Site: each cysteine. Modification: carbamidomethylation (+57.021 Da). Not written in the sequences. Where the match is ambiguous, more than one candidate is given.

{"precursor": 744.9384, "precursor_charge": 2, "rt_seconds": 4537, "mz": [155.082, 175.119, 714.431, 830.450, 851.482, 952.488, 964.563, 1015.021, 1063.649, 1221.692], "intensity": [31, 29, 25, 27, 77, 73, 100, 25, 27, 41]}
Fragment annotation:
175.119: y1 +R
714.431: y7
851.482: y8 +H
964.563: y9 +L
1063.649: y10 +V
1221.692: y12 +SA
155.082: b2 +GP
Putative peptide: GPISAVLHQLAGGLR
Estimated probability: 0.99
Mods: none
Monoisotopic mass: 1487.8572 Da
Mass error: +3.4 ppm
Bond coverage: 7 of 14
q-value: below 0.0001
From protein: Inosine-5'-monophosphate dehydrogenase (guaB, Q577G1)
Location: 434-448

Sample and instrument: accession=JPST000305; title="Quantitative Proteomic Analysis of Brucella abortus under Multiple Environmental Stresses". Organism: Brucella abortus. Digestion of the proteins employed trypsin. The experiment used Q Exactive as its mass spectrometer.